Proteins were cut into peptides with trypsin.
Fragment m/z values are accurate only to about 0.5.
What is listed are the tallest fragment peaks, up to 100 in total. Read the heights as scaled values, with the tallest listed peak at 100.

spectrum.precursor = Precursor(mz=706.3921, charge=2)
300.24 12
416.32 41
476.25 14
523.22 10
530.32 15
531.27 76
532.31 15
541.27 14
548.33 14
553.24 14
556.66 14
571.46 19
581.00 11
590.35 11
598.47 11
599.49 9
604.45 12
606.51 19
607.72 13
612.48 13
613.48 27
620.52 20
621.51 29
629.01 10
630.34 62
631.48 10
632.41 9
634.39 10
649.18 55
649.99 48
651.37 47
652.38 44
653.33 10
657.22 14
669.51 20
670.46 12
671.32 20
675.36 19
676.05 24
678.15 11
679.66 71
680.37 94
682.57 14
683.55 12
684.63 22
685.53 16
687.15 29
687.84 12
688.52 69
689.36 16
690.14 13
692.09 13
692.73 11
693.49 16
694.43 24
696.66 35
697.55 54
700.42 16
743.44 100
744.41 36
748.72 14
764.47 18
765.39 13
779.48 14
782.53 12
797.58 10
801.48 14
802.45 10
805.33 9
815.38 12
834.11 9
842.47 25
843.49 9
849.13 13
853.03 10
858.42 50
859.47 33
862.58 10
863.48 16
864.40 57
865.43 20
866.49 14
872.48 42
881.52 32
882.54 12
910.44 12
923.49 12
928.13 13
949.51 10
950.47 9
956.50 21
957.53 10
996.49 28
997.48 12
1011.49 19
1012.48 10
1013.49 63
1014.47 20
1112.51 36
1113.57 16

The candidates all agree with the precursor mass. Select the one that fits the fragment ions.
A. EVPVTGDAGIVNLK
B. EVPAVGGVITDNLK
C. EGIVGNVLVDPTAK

EGIVGNVLVDPTAK, candidate C.

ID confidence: firm
Peak labels: 300.24 [b(3)] | 416.32 [y(4)] | 531.27 [y(5)] | 532.31 [y(5) iso1] | 553.24 [b(6)-NH3] | 630.34 [y(6)] | 631.48 [y(6) iso1] | 651.37 [b(7)-H2O] | 697.55 [prec-H2O^2+] | 743.44 [y(7)] | 744.41 [y(7) iso1] | 764.47 [b(8)-H2O] | 782.53 [b(8)] | 842.47 [y(8)] | 843.49 [y(8) iso1] | 863.48 [b(9)-H2O] | 881.52 [b(9)] | 882.54 [b(9) iso1] | 956.50 [y(9)] | 957.53 [y(9) iso1] | 996.49 [b(10)] | 997.48 [b(10) iso1] | 1013.49 [y(10)] | 1014.47 [y(10) iso1] | 1112.51 [y(11)] | 1113.57 [y(11) iso1]